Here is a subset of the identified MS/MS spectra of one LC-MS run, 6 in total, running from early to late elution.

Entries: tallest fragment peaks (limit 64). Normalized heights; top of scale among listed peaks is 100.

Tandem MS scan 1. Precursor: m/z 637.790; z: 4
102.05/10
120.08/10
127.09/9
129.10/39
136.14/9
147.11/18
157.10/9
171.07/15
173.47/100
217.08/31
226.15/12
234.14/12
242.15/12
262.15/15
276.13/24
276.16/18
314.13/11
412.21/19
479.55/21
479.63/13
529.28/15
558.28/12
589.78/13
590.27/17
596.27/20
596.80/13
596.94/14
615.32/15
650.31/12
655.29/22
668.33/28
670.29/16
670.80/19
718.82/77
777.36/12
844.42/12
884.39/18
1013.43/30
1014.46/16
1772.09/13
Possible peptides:
#1 TDEPKPSEEVPSESKEESEAESK	90%
Monoisotopic mass: 2547.1348 Da; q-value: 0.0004; Observed mass: 2547.131 Da
Ion assignments:
ion	m/z
y_1	147.11
y_2	234.14
y_12^2	670.29
y_13^2	718.82
y_13^3	479.55
b_2	217.08
b_6	668.33
b_8	884.39
b_9	1013.43
y_1-H2O	129.10
b_11-H2O^2	596.27
internal-PSE	314.13
imm E	102.05
y_12^2+i	670.80

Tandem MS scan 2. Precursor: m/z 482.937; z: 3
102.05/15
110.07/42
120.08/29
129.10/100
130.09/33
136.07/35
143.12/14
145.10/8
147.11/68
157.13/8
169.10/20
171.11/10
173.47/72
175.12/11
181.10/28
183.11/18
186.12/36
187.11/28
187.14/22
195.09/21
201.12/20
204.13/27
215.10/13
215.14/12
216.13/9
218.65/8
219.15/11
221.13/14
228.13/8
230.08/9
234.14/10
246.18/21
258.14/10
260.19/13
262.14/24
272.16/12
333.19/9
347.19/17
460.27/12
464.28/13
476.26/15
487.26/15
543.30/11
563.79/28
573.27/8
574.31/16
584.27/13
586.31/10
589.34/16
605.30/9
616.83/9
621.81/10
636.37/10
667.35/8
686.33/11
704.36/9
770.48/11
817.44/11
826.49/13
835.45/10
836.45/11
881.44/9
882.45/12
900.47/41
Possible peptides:
#1 ITFGKPTAGEGAIGK	99%
Monoisotopic mass: 1445.7878 Da; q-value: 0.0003; Observed mass: 1445.789 Da
Ion assignments:
ion	m/z
y_1	147.11
y_2	204.13
y_6	574.31
y_10	900.47
y_13^2	616.83
y_14^2	667.35
b_2	215.14
y_1-H2O	129.10
y_1-NH3	130.09
y_2-H2O	186.12
y_2-NH3	187.11
a_2	187.14
internal-FGK	333.19
imm E	102.05
imm F	120.08

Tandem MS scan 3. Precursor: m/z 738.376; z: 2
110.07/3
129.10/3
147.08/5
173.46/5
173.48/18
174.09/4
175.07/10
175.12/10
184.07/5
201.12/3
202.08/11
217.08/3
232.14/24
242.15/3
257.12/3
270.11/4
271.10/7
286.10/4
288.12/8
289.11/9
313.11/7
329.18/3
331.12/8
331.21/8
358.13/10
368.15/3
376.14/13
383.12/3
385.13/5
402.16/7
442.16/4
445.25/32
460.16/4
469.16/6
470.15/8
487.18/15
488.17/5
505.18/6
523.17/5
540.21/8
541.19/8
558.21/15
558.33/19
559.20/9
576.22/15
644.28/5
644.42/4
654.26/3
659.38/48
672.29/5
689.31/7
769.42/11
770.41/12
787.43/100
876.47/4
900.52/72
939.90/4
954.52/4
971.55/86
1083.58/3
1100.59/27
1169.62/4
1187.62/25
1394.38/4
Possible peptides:
#1 SSNSEAIQTINVGR	99%
Monoisotopic mass: 1474.7376 Da; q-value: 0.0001; Observed mass: 1474.737 Da
Ion assignments:
ion	m/z
y_1	175.12
y_2	232.14
y_3	331.21
y_4	445.25
y_5	558.33
y_6	659.38
y_7	787.43
y_8	900.52
y_9	971.55
y_10	1100.59
y_11	1187.62
b_2	175.07
b_3	289.11
b_4	376.14
b_5	505.18
b_6	576.22
b_7	689.31
y_7-H2O	769.42
y_7-NH3	770.41
y_9-NH3	954.52
y_10-NH3	1083.58
y_11-H2O	1169.62
b_3-H2O	271.10
b_4-H2O	358.13
b_5-H2O	487.18
b_6-H2O	558.21
b_6-NH3	559.20
a_2	147.08
internal-SN-CO	174.09
internal-SN-H2O	184.07
internal-SN	202.08
internal-SE	217.08
internal-IQ	242.15
internal-SEA-H2O	270.11
internal-SEA	288.12
internal-NSE-H2O	313.11
internal-TIN	329.18
internal-NSE	331.12
internal-NSEA	402.16

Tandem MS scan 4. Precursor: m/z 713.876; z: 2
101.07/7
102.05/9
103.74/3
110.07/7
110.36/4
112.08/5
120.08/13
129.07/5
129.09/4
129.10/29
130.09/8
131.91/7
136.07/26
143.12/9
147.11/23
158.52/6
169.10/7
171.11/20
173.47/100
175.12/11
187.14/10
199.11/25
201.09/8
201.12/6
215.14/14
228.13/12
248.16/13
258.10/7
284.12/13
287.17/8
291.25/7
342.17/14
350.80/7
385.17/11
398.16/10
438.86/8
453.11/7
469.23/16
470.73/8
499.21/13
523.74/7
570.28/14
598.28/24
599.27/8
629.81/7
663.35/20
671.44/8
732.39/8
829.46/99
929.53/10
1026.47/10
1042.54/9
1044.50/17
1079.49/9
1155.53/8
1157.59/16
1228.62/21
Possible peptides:
#1 TPADNVPLEEITK	99%
Monoisotopic mass: 1425.7351 Da; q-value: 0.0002; Source protein: Prostamide/prostaglandin F synthase (ROHU_006466, A0A498MNJ8); Observed mass: 1425.737 Da
Ion assignments:
ion	m/z
y_1	147.11
y_2	248.16
y_7	829.46
y_10	1157.59
y_11	1228.62
y_12^2	663.35
b_2	199.11
b_4	385.17
b_5	499.21
b_6	598.28
y_1-H2O	129.10
y_1-NH3	130.09
a_2	171.11
a_6	570.28
internal-PAD	284.12
internal-PADN	398.16
imm E	102.05

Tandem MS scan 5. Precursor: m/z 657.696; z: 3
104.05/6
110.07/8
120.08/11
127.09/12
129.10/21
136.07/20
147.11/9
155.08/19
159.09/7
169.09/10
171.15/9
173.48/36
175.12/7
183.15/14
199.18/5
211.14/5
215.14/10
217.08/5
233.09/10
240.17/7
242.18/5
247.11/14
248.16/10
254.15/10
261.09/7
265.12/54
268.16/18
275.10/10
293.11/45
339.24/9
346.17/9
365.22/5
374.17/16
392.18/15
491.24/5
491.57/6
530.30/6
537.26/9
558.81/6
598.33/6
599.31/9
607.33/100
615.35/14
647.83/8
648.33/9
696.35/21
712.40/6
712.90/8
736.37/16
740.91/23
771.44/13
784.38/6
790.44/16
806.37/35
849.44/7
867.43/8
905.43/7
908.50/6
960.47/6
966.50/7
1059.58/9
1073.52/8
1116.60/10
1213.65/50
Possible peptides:
#1 EYVVGPLPGPLLHHDVTK	99%
Monoisotopic mass: 1970.0625 Da; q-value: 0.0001; Source protein: Amine oxidase (ROHU_015415, A0A498NNS7); Observed mass: 1970.066 Da
Ion assignments:
ion	m/z
y_1	147.11
y_2	248.16
y_5	599.31
y_6	736.37
y_7	849.44
y_9	1059.58
y_9^2	530.30
y_10	1116.60
y_10^2	558.81
y_11	1213.65
y_11^2	607.33
y_13^2	712.40
y_14^2	740.91
y_15^2	790.44
b_2	293.11
b_3	392.18
b_4	491.24
y_1-H2O	129.10
y_11-H2O^2	598.33
b_2-H2O	275.10
b_3-H2O	374.17
a_2	265.12
internal-GP-CO	127.09
internal-GP	155.08
internal-PL-CO	183.15
internal-PL	211.14
internal-VGP	254.15
internal-GPL	268.16
internal-PGPLLH	615.35
imm H	110.07
imm Y	136.07
y_13^2+i	712.90

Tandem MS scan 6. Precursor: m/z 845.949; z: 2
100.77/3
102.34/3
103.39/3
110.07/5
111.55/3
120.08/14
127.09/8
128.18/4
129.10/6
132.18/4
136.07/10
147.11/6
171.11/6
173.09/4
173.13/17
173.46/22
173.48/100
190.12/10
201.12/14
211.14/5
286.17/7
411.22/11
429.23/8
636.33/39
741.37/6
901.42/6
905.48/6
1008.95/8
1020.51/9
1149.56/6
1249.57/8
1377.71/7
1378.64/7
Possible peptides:
#1 SILDLEDGLVPQTYK	99%
Monoisotopic mass: 1689.8825 Da; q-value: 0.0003; Source protein: Periplakin isoform X1 (ROHU_015831, A0A498NI43); Observed mass: 1689.883 Da
Ion assignments:
ion	m/z
y_1	147.11
y_3	411.22
y_5	636.33
y_10	1149.56
b_2	201.12
b_4	429.23
y_1-H2O	129.10
a_2	173.13
imm Y	136.07

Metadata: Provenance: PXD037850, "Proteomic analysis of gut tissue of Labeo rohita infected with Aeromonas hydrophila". Organism of origin: Labeo rohita. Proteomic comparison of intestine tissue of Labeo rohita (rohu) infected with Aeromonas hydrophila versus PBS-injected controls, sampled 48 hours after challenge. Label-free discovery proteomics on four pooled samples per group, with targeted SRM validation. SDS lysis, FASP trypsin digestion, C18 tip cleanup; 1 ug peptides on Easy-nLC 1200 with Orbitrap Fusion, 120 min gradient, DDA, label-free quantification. Recorded for this sample: material: intestine tissue; treatment: vehicle (PBS injection); time: 48 hours post infection. Enzymatic digestion was performed using trypsin. MS2 spectra: HCD, acquired on Orbitrap Fusion.